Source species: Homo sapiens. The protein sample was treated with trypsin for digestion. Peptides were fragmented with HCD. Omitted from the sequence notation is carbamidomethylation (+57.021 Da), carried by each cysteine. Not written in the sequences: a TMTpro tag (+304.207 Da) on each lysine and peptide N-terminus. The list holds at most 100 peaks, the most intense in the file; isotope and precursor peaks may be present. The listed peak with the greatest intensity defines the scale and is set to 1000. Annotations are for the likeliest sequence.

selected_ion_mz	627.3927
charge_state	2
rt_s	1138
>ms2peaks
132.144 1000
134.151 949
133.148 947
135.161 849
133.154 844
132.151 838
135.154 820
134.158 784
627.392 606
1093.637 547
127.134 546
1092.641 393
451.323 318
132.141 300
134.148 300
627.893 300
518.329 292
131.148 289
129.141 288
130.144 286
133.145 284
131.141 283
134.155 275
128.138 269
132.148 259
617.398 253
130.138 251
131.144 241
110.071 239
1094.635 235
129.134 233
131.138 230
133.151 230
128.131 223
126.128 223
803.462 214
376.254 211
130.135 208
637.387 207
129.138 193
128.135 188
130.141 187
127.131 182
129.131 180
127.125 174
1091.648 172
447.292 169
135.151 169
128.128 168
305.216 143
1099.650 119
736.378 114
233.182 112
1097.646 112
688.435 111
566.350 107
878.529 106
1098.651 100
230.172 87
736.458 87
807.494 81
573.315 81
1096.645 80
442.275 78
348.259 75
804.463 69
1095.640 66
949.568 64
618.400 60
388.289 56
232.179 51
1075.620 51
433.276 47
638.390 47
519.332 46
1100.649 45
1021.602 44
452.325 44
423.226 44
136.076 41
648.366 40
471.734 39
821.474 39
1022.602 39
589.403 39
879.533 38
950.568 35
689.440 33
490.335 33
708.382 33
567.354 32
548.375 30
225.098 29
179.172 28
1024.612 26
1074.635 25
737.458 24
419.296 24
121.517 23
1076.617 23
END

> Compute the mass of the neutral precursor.
With 1.00728 as the proton mass, (m/z − 1.00728) × 2 = 1252.771 Da.

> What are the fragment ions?
451.323	y1
566.350	y2
637.387	y3
736.458	y4
807.494	y5
878.529	y6
376.254	b1
447.292	b2
518.329	b3
617.398	b4
688.435	b5
803.462	b6
348.259	a1
419.296	a2
490.335	a3
589.403	a4
627.392	parent++
305.216	tag ion
126.128	reporter ion
127.125	reporter ion
127.131	reporter ion
127.134	reporter ion
128.128	reporter ion
128.131	reporter ion
128.135	reporter ion
128.138	reporter ion
129.131	reporter ion
129.134	reporter ion
129.138	reporter ion
129.141	reporter ion
130.135	reporter ion
130.138	reporter ion
130.141	reporter ion
130.144	reporter ion
131.138	reporter ion
131.141	reporter ion
131.144	reporter ion
131.148	reporter ion
132.141	reporter ion
132.144	reporter ion
132.148	reporter ion
132.151	reporter ion
133.145	reporter ion
133.148	reporter ion
133.151	reporter ion
133.154	reporter ion
134.148	reporter ion
134.151	reporter ion
134.155	reporter ion
134.158	reporter ion
135.151	reporter ion
135.154	reporter ion
135.161	reporter ion
452.325	y1 M+1
519.332	b3 M+1
567.354	y2 M+1
618.400	b4 M+1
627.893	parent++ M+1
638.390	y3 M+1
689.440	b5 M+1
737.458	y4 M+1
804.463	b6 M+1
879.533	y6 M+1

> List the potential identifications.
AAAVADK, probability 99%

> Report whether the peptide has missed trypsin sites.
The peptide contains none.

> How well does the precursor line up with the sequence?
The calculated m/z comes out at 627.3891, for an error of +5.8 ppm.

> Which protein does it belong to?
Transcriptional adapter 3 (TADA3, O75528), residues 215 to 221; the same sequence is also encoded elsewhere (other genes: 1).